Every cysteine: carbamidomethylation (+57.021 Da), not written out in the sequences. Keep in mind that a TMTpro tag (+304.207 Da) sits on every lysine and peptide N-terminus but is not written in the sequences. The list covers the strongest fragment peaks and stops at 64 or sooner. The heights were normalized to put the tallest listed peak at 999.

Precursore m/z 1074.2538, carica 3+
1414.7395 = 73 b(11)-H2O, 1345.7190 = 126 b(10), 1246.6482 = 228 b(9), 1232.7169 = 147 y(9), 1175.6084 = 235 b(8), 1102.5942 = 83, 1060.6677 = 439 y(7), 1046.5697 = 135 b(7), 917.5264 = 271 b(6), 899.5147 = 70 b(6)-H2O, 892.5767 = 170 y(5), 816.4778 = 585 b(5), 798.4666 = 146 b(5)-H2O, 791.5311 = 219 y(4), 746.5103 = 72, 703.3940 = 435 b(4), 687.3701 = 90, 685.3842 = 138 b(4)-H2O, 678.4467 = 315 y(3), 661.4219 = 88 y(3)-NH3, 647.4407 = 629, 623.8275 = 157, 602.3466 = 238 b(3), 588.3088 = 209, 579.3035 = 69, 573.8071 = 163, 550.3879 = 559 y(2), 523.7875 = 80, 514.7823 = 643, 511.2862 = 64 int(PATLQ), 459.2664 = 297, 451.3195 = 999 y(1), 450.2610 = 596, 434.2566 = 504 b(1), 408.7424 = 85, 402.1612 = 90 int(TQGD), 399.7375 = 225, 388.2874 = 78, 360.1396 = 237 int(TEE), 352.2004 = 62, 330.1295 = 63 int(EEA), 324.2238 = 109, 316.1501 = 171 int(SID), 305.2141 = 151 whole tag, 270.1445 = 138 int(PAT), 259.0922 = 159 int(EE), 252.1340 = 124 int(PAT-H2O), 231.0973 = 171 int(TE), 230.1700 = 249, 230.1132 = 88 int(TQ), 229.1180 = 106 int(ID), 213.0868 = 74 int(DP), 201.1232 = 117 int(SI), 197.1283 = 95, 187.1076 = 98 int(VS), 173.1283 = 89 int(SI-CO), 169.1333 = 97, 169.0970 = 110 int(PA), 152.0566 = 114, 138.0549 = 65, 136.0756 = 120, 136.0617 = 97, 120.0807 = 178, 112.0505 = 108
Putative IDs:
* EPATITEEAVSIDVTQGDPATLQVK [0.99]
PTMs: only the fixed ones | Formula: C128[13C]14H236N30[15N]4O49 | Calculated mass: 3219.7371 Da | Precursor error: +0.8 ppm | Matched intensity: 63% | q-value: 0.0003 | Protein match: Titin (TTN, Q8WZ42) | Protein positions: 5504-5528 | Observed mass: 3219.740 Da

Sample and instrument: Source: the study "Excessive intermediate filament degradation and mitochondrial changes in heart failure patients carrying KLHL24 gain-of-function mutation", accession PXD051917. The sample material stems from Homo sapiens. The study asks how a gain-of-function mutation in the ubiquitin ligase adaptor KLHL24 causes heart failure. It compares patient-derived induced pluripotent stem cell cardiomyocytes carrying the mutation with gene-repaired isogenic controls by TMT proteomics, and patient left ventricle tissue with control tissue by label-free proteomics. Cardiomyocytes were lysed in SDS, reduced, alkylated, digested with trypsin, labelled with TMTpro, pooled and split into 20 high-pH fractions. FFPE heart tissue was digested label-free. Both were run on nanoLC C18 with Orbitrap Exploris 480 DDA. Protein digestion was performed with trypsin. Spectra were acquired by HCD fragmentation; the instrument was Orbitrap Exploris 480.